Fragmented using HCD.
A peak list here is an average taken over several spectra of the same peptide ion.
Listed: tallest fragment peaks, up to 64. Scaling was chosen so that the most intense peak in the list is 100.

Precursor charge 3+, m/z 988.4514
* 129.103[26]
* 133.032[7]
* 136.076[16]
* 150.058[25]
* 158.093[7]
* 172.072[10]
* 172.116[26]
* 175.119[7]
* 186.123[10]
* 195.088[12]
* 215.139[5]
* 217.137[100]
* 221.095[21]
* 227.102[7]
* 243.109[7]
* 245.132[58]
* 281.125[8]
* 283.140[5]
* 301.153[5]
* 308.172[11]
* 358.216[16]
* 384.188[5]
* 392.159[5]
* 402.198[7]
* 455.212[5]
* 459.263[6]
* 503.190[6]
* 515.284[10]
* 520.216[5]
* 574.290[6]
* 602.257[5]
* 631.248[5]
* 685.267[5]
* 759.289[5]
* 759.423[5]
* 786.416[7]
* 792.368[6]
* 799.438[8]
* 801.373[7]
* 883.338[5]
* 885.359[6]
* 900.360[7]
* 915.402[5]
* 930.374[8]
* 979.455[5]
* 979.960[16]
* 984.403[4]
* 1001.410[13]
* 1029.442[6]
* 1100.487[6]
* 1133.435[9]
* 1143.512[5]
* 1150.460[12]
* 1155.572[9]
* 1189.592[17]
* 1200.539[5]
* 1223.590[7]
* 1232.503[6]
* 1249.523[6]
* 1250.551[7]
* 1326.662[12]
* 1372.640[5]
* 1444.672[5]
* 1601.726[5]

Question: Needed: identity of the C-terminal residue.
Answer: M = methionine.

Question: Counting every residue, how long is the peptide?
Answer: 27 residues.

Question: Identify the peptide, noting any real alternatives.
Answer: MILTDGKPEIDDDTGLVSYHDQQGNAM
Assignment confidence: 99%

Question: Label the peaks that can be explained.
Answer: a_2 = 217.137 | b_2 = 245.132 | y_1 = 150.058 | y_2 = 221.095 | immonium Y = 136.076 | b_3 = 358.216 | y_10 = 1150.460 | internal GK = 186.123 | internal GN = 172.072 | y_10-NH3 = 1133.435 | internal GNA = 243.109 | b_15²⁺ = 801.373 | y_8 = 900.360 | internal TDGK = 402.198 | internal PE = 227.102 | y_11 = 1249.523 | y_11-NH3 = 1232.503 | b_4 = 459.263 | b_5 = 574.290 | b_15-H2O²⁺ = 792.368 | y_5-NH3 = 503.190 | y_4 = 392.159 | internal PEID = 455.212 | y_5 = 520.216 | internal DGK = 301.153 | y_6-NH3 = 631.248 | internal LT = 215.139 | b_15 = 1601.726 | internal PEIDDD = 685.267 | y_8-NH3 = 883.338

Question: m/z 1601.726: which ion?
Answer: m/z 1601.726 is labelled b_15, which refers to the first 15 residues (MILTDGKPEIDDDTG), charge 1+.

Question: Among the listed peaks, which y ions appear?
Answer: y1, y2, y4, y5, y8, y10 and y11.

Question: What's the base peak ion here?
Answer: That peak, m/z 217.137, is a_2: the first 2 residues (MI), charge 1+, minus CO.